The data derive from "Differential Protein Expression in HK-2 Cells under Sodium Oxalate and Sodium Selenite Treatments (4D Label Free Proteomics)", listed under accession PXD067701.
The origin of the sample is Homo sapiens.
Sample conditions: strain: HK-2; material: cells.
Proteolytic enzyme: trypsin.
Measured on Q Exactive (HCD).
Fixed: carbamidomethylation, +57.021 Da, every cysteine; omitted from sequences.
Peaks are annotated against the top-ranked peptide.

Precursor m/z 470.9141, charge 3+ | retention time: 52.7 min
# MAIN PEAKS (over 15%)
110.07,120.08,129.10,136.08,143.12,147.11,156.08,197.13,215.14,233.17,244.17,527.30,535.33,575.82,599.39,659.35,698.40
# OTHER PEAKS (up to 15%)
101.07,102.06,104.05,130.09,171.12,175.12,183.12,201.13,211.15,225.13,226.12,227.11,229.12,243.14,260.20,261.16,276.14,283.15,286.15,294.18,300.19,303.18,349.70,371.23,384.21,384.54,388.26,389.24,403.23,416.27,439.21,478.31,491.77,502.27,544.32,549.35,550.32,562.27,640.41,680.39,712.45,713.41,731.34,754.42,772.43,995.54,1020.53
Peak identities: 147.11 = y1 +K; 294.18 = y2 +F; 478.31 = y4 +AL; 549.35 = y5 +A; 680.39 = y6 +M; 1020.53 = y9 +PDQ; 731.34 = b6; 129.10 = y1-H2O; 130.09 = y1-NH3; 101.07 = imm Q; 104.05 = imm M; 120.08 = imm F
Hits:
* FDKPDQMAALFK: 95%
PTMs: none
Intensity explained: 29%
Bond coverage: 6 of 11
Protein's organism: Homo sapiens
Observed mass: 1409.720 Da
Residues whose order the peaks leave open: F1-K3, P4-Q6, A9-L10